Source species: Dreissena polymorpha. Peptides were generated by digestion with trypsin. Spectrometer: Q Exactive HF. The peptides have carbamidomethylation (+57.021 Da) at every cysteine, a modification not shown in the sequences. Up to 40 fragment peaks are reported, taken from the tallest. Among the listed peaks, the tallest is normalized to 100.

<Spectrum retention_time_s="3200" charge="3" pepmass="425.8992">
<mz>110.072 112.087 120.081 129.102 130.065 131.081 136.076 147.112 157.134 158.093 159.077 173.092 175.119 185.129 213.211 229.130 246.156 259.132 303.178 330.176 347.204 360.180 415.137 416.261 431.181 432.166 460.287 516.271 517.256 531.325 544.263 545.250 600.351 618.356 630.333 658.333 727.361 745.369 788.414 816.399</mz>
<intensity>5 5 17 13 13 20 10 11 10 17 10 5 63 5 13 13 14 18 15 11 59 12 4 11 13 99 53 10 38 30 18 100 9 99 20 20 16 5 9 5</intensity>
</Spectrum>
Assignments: 175.12 = y1, 246.16 = y2, 347.20 = y3, 460.29 = y4, 531.33 = y5, 618.36 = y6, 432.17 = b3, 545.25 = b4, 658.33 = b5, 745.37 = b6, 816.40 = b7, 158.09 = y1-NH3, 229.13 = y2-NH3, 330.18 = y3-NH3, 600.35 = y6-H2O, 415.14 = b3-NH3, 727.36 = b6-H2O, 517.26 = a4, 788.41 = a7, 131.08 = int. SA-CO, 157.13 = int. AL-CO, 159.08 = int. SA, 173.09 = int. TA, 185.13 = int. AL, 112.09 = imm. R-NH3
Ranked matches:
#1 CRN[Deamidated]IISALTAR, probability 99%
Mods: deamidation on N3
Calculated monoisotopic mass: 1274.6765 Da
Backbone bonds with an ion: 8 of 10
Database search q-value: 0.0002
Source protein: Uncharacterized protein (DPMN_037637, A0A9D4RQ01)
Observed mass: 1274.676 Da
Order taken from the database: C1-N3